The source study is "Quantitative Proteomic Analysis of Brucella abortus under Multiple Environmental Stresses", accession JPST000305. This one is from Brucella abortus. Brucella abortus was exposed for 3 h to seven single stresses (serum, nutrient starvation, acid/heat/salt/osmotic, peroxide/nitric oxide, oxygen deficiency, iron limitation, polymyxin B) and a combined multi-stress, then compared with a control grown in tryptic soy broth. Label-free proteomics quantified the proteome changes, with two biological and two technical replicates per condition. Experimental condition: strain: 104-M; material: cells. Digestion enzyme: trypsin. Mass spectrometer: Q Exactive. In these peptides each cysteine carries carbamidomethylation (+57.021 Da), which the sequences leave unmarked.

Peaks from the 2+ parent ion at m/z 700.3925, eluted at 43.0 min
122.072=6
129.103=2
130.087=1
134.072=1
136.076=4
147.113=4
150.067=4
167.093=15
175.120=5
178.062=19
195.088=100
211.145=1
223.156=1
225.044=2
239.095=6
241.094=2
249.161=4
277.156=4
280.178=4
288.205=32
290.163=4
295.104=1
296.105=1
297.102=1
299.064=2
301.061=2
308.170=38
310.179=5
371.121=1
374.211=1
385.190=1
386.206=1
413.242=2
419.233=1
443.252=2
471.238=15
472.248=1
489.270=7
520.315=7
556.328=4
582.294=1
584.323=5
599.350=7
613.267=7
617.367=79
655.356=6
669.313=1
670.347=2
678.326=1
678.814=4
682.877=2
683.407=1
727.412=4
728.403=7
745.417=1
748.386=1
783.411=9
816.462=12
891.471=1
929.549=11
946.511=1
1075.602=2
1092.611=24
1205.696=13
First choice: GHIYIAQPPLYK (secure)
Mods: none
Chemical formula: C68H102N16O16
Bond coverage: 10 of 11
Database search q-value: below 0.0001
Protein's organism: Brucella abortus
Measured neutral mass: 1398.770 Da
Matched peaks: y1-H2O at 129.103; y1-NH3 at 130.087; imm. Y at 136.076; y1 at 147.113; a2 at 167.093; b2 at 195.088; int PL at 211.145; int IY-CO at 249.161; int IY at 277.156; a3 at 280.178; b3-H2O at 290.163; b3 at 308.170; y2 at 310.179; int PLY at 374.211; b4 at 471.238; b9^2+ at 489.270; y4 at 520.315; a5 at 556.328; b5 at 584.323; y5 at 617.367; b6 at 655.356; y6-NH3 at 728.403; y6 at 745.417; b7 at 783.411; y7 at 816.462; y8 at 929.549; y9-NH3 at 1075.602; y9 at 1092.611; y10 at 1205.696